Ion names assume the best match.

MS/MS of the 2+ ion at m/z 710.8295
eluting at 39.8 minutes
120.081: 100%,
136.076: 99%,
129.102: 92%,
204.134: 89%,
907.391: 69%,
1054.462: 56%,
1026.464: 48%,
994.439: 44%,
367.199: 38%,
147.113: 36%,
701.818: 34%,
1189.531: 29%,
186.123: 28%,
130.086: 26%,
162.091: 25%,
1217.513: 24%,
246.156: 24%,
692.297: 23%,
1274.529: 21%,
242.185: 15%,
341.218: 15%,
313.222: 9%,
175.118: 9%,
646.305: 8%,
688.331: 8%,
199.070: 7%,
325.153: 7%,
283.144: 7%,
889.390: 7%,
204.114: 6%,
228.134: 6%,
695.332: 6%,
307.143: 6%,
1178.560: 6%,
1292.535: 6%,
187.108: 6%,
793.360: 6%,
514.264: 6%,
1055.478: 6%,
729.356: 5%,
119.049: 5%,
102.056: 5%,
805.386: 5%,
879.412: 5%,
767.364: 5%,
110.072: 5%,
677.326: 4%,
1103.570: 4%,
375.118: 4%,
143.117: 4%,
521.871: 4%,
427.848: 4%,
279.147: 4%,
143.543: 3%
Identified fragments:
120.081: immonium F
136.076: immonium Y
129.102: y1-H2O
204.134: y2
907.391: b8
1054.462: b9
1026.464: a9
367.199: y3
147.113: y1
701.818: parent-H2O^2+
1189.531: a10
186.123: y2-H2O
130.086: y1-NH3
1217.513: b10
692.297: b6
1274.529: b11
646.305: y11^2+
199.070: b2-H2O
889.390: b8-H2O
187.108: y2-NH3
793.360: b7
514.264: y4
729.356: y6
102.056: a1
Ranked matches:
  (ac)-SSFRGDTNFYGK (confidence 85%)
Modified residues: acetylation on the N-terminus; Elemental formula: C63H89N17O21; Mass error: +1.8 ppm; Matched intensity: 77%; Bond coverage: 7 of 11; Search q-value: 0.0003; Protein match: Methylmalonate-semialdehyde/malonate-semialdehyde dehydrogenase [acylating], mitochondrial (ALDH6A1, Q02252); Residues whose order the peaks leave open: S2-D6

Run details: The sample was taken from Homo sapiens. The sample: run type: fraction series; material: kidney cortex biopsy, pooled; fraction: gel slice 13. Enzyme: trypsin. Instrument of acquisition: Q Exactive HF.